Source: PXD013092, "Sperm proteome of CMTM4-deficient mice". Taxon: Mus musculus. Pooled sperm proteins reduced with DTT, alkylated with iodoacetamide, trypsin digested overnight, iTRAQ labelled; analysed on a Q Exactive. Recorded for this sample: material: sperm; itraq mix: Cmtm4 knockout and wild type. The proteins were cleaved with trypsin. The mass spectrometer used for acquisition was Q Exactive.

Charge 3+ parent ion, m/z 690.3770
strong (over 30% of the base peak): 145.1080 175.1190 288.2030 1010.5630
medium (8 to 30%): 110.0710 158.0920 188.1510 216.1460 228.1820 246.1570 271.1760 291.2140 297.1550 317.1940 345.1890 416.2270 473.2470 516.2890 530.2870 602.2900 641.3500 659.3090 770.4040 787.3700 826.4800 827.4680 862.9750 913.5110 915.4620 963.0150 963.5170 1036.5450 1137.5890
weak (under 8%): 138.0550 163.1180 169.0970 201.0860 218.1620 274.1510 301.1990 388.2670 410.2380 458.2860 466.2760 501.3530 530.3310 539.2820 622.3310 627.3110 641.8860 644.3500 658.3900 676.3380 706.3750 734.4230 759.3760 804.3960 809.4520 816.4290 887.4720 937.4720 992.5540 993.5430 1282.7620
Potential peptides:
- [iTRAQ4plex]-AEAGEGQK[iTRAQ4plex]PSPAQLELR | 99%
Molecular formula: C83[13C]6H149N25[15N]2O29
Calculated monoisotopic mass: 2068.1157 Da
Intensity explained: 67%
Bonds covered: 14 of 16
Source protein: Pyridoxal kinase (Pdxk, Q8K183)
Protein positions: 276-292
Taxon: Mus musculus
Measured neutral mass: 2068.109 Da
Stretches of unproven order: P11-A12, L14-E15
Ions assigned: 175.1190 -> y1 | 288.2030 -> y2 | 530.3310 -> y4 | 658.3900 -> y5 | 826.4800 -> y7 | 913.5110 -> y8 | 1010.5630 -> y9 | 1282.7620 -> y10 | 641.8860 -> y10++ | 734.4230 -> y12++ | 862.9750 -> y15++ | 216.1460 -> b1 | 345.1890 -> b2 | 416.2270 -> b3 | 473.2470 -> b4 | 602.2900 -> b5 | 659.3090 -> b6 | 787.3700 -> b7 | 530.2870 -> b8++ | 622.3310 -> b10++ | 706.3750 -> b12++ | 770.4040 -> b13++ | 158.0920 -> y1-NH3 | 271.1760 -> y2-NH3 | 809.4520 -> y7-NH3 | 992.5540 -> y9-H2O | 993.5430 -> y9-NH3 | 188.1510 -> a1 | 317.1940 -> a2 | 759.3760 -> a7 | 169.0970 -> internal PA | 201.0860 -> internal EA | 297.1550 -> internal PAQ | 410.2380 -> internal PAQL | 458.2860 -> internal GQK[iTRAQ4plex] | 539.2820 -> internal PAQLE | 145.1080 -> intact tag